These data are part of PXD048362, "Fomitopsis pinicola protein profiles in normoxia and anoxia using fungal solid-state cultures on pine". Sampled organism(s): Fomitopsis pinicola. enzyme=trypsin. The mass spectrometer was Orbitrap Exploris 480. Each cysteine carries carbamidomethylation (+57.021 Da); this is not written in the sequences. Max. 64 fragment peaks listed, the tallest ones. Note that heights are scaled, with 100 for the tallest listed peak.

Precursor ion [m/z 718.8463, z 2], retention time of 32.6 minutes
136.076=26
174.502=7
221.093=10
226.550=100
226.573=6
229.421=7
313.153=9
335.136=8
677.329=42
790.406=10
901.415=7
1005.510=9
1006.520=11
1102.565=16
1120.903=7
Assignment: YGNPSQLPSSMQK (prob. 90%)
Modified residues: none | Calculated monoisotopic mass: 1435.6766 Da | Precursor mass error: +1.0 ppm | Bond coverage: 5 of 12 | Order not fixed by the main ion series: Y1-G2, S5-Q6, P8-K13
Fragment assignments:
136.076 imm Y
221.093 b_2
313.153 int(PSQ)
335.136 b_3
677.329 y_6
790.406 y_7
1005.510 y_9
1006.520 y_9 isotope
1102.565 y_10